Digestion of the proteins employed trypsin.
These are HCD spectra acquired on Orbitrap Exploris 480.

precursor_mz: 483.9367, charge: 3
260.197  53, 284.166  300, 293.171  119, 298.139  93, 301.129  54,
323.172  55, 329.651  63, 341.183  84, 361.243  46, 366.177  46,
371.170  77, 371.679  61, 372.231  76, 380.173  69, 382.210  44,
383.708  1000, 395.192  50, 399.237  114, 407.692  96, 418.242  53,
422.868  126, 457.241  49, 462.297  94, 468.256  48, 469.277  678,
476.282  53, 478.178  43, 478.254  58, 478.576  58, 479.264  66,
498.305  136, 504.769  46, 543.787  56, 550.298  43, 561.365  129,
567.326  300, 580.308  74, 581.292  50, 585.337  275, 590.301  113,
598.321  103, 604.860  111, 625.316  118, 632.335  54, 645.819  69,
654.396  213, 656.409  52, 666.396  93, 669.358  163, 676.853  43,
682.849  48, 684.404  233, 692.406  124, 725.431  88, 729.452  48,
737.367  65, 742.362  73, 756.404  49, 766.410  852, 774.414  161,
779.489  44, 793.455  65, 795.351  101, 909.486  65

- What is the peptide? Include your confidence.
  KAAQVSVPAEPPQK (prob. 90%)

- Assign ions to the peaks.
  - 383.708: y7++
- 766.410: y7+
- 469.277: y4+
- 284.166: b6-H2O++
- 567.326: b6-H2O+
- 585.337: b6+
- 684.404: b7+
- 669.358: y6+
- 498.305: b5+
- 293.171: b6++
- 399.237: b4+
- 598.321: y5+
- 298.139: int. PAE
- 666.396: b7-H2O+
- 580.308: y5-H2O+
- 323.172: int. PPQ
- 418.242: b9-NH3++
- 656.409: a7+
- 395.192: int. PAEP
- 581.292: y5-NH3+
- 382.210: b4-NH3+
Looks chimeric with: HYKNDTMVTTLK [z=3] - y2+ 260.197, b2+ 301.129, y3+ 361.243, y5+ 561.365, y6+ 692.406, y7+ 793.455